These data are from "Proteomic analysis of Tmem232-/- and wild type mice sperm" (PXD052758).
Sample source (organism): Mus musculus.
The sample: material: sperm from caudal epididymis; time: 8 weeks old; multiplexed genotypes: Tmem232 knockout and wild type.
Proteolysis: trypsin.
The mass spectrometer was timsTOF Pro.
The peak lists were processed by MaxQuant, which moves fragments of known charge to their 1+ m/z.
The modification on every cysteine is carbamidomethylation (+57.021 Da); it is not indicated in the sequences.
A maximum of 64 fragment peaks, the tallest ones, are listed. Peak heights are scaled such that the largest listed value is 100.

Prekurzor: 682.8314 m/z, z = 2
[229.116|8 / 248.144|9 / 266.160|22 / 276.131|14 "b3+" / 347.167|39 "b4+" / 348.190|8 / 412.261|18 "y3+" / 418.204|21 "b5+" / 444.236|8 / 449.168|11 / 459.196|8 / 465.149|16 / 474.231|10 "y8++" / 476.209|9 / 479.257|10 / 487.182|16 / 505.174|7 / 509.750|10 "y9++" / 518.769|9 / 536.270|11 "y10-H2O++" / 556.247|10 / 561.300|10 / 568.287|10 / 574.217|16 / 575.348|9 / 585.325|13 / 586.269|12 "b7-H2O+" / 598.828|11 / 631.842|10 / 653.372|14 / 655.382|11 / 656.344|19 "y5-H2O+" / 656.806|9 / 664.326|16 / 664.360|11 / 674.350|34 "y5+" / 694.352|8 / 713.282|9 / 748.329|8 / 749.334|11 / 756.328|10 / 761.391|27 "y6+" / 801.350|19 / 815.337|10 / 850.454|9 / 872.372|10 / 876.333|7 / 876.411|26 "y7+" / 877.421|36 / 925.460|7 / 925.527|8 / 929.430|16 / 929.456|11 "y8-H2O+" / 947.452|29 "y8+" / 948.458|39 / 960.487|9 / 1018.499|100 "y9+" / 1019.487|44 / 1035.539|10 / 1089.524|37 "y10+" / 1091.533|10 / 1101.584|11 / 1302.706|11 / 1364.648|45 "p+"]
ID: GAFAAADSFDHKK [almost certain, 99%]
Formula: C61H89N17O19; Mass error: -2.8 ppm; Matched intensity: 44%; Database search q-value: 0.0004; From protein: Parvalbumin alpha (Pvalb, P32848); Residues: 17-29; Peptide ends: one end was not made by the enzyme; Order taken from the database: G1-F3, F9-D10, H11-K13